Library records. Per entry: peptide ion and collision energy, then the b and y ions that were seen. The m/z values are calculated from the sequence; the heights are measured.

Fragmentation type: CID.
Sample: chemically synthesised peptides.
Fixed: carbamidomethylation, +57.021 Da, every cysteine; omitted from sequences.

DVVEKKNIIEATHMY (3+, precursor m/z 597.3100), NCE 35
182.081	2	y1
215.103	6	b2
313.122	8	y2
314.171	4	b3
432.700	1	y7 2+
443.214	2	b4
450.181	7	y3
463.769	4	b8 2+
520.311	8	b9 2+
551.228	4	y4
571.309	3	b5
584.832	3	b10 2+
610.311	3	y10 2+
622.265	8	y5
670.875	3	b12 2+
674.358	11	y11 2+
699.404	3	b6
739.404	100	b13 2+
751.308	27	y6
788.414	45	y13 2+
804.924	12	b14 2+
813.446	4	b7
864.392	11	y7
926.531	2	b8
977.476	1	y8

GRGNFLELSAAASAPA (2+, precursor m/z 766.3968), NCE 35
258.145	30	y3
416.214	4	y5
487.251	4	y6
523.275	1	b10 2+
532.263	2	b5
558.288	6	y7
558.793	5	b11 2+
594.312	3	b12 2+
637.828	13	b13 2+
645.320	14	y8
673.347	8	b14 2+
721.873	49	b15 2+
737.886	5	y15 2+
758.404	6	y9
774.389	8	b7
887.473	20	b8
974.505	8	b9
1000.531	2	y11
1045.542	14	b10
1116.580	21	b11
1274.649	100	b13
1345.686	6	b14

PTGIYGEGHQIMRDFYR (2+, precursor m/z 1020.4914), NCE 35
338.182	2	y2
369.213	3	b4
485.251	66	y3
520.743	2	b10 2+
532.277	3	b5
564.785	2	y8 2+
577.285	6	b11 2+
589.298	1	b6
600.278	14	y4
661.825	47	y10 2+
718.341	10	b7
726.346	3	y11 2+
754.857	9	y12 2+
756.379	2	y5
775.362	3	b8
778.370	4	b14 2+
836.388	8	y13 2+
851.904	5	b15 2+
887.419	6	y6
892.930	8	y14 2+
912.421	15	b9
921.441	23	y15 2+
933.436	17	b16 2+
971.965	7	y16 2+
1000.503	5	y7
1040.480	9	b10
1128.562	3	y8
1153.564	10	b11
1265.621	3	y9
1284.604	7	b12
1322.642	27	y10
1440.705	13	b13
1451.685	2	y11
1508.706	2	y12
1555.732	100	b14
1702.801	2	b15
1865.864	14	b16

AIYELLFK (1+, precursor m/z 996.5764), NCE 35
294.181	4	y2
348.192	5	b3
407.265	26	y3
477.234	51	b4
520.349	32	y4
590.318	100	b5
649.392	13	y5
703.403	77	b6
812.455	32	y6
850.471	32	b7
925.539	2	y7

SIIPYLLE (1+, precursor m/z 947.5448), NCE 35
374.229	18	y3
574.324	10	b5
634.345	100	y5
687.408	35	b6
747.429	16	y6
800.492	42	b7

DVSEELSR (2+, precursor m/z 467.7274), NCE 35
175.119	2	y1
215.103	29	b2
262.151	8	y2
302.135	4	b3
360.680	9	y6 2+
375.235	6	y3
410.214	1	y7 2+
431.177	3	b4
504.278	10	y4
560.220	3	b5
633.320	9	y5
673.304	6	b6
720.352	100	y6
760.336	2	b7

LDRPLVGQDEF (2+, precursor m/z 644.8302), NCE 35
295.129	2	y2
385.219	16	b3
410.156	3	y3
440.256	1	b8 2+
482.272	2	b4
497.769	6	b9 2+
530.775	11	y9 2+
538.214	11	y4
562.291	100	b10 2+
588.288	11	y10 2+
595.356	30	b5
694.425	50	b6
751.446	3	b7
879.505	13	b8
904.441	18	y8
994.532	7	b9
1123.574	5	b10

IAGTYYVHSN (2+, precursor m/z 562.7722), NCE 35
185.128	18	b2
220.093	3	y2
242.150	4	b3
343.198	13	b4
357.152	15	y3
391.677	3	y6 2+
442.201	4	y7 2+
453.229	4	b8 2+
456.220	18	y4
470.712	16	y8 2+
496.745	32	b9 2+
506.261	34	b5
619.283	37	y5
669.324	6	b6
768.393	7	b7
782.347	66	y6
883.394	12	y7
905.452	6	b8
940.416	100	y8
992.484	3	b9
1011.453	15	y9

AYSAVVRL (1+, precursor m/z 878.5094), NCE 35
393.177	15	b4
492.245	35	b5
557.377	10	y5
591.314	20	b6
644.409	15	y6
747.415	100	b7
807.472	15	y7

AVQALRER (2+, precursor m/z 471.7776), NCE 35
171.113	22	b2
175.119	91	y1
287.177	22	y4 2+
299.171	31	b3
304.162	34	y2
320.200	4	b6 2+
322.696	13	y5 2+
370.208	25	b4
384.722	26	b7 2+
386.725	74	y6 2+
436.259	31	y7 2+
460.263	21	y3
483.293	5	b5
573.347	16	y4
639.394	39	b6
644.384	20	y5
768.436	100	b7
772.442	12	y6

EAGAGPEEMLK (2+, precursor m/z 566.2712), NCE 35
201.087	8	b2
258.108	4	b3
260.197	10	y2
329.146	6	b4
373.691	8	y6 2+
386.167	4	b5
391.237	10	y3
402.202	8	y7 2+
437.721	8	y8 2+
466.231	27	y9 2+
501.750	6	y10 2+
520.280	14	y4
649.323	2	y5
741.305	6	b8
746.375	41	y6
803.397	100	y7
872.345	6	b9
874.434	2	y8
931.455	16	y9
985.430	8	b10

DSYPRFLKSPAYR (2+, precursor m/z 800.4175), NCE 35
506.272	2	y4
593.304	2	y5
617.856	4	y10 2+
619.283	1	b5
699.388	2	y11 2+
713.362	1	b12 2+
721.399	4	y6
742.904	100	y12 2+
834.483	2	y7
981.552	4	y8
1007.531	2	b8
1425.716	3	b12

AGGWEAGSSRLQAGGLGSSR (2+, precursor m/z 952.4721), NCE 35
349.183	4	y3
372.167	4	b4
406.204	20	y4
480.220	2	b10 2+
501.209	6	b5
519.289	4	y5
551.310	4	y11 2+
572.246	4	b6
576.310	9	y6
594.826	7	y12 2+
629.268	7	b7
633.331	20	y7
638.342	4	y13 2+
664.821	4	b14 2+
666.853	13	y14 2+
693.331	17	b15 2+
702.371	100	y15 2+
704.369	24	y8
716.300	6	b8
749.873	7	b16 2+
766.892	9	y16 2+
778.384	13	b17 2+
803.332	6	b9
821.900	15	b18 2+
832.427	31	y9
859.932	13	y17 2+
865.416	7	b19 2+
888.443	65	y18 2+
916.954	13	y19 2+
945.511	22	y10
959.433	7	b10
1072.517	7	b11
1101.612	4	y11
1188.644	4	y12
1200.576	15	b12
1271.613	9	b13
1275.676	2	y13
1328.634	4	b14
1385.656	9	b15
1403.735	2	y15
1498.740	7	b16
1555.761	6	b17
1642.793	2	b18
1729.825	4	b19